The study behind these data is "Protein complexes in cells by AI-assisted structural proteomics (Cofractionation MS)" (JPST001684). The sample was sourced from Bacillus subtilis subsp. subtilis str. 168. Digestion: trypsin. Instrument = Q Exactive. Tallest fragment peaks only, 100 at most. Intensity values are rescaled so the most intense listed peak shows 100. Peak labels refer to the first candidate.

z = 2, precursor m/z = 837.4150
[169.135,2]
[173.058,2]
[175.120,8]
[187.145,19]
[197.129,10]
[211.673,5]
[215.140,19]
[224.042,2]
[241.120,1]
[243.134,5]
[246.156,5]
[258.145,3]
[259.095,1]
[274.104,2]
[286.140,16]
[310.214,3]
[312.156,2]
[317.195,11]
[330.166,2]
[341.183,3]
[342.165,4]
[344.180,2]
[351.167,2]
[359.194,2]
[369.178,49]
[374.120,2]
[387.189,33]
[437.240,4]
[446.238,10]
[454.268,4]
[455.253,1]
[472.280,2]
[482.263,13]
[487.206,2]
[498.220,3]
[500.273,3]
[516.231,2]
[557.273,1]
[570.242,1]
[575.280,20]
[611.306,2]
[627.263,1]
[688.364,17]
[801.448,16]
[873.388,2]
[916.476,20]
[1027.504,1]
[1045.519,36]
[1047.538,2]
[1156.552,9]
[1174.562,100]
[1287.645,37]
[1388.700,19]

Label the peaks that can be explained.
173.06 [b2], 175.12 [y1], 187.15 [int IT-CO], 197.13 [int IT-H2O], 215.14 [int IT], 243.13 [int IE], 246.16 [y2], 258.15 [a3], 259.10 [int EE], 286.14 [b3], 312.16 [int DIT-H2O], 317.20 [y3], 330.17 [int DIT], 344.18 [int TIE], 359.19 [a4], 369.18 [b4-H2O], 374.12 [int EED], 387.19 [b4], 446.24 [y4], 472.28 [a5], 482.26 [b5-H2O], 487.21 [int IEED], 500.27 [b5], 557.27 [y5-H2O], 575.28 [y5], 611.31 [b6-H2O], 688.36 [y6], 801.45 [y7], 873.39 [b8], 916.48 [y8], 1027.50 [y9-H2O], 1045.52 [y9], 1156.55 [y10-H2O], 1174.56 [y10], 1287.65 [y11], 1388.70 [y12]

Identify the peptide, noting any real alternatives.
GDITIEEDLIEEAAR, near certain

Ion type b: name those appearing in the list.
b2, b3, b4, b5 and b8.

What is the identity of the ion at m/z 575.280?
The peak at m/z 575.280 is the ion y5, which here means the last 5 residues (EEAAR), charge 1+.

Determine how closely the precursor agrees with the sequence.
The calculated m/z equals 837.4151; accordingly, the error equals -0.1 ppm.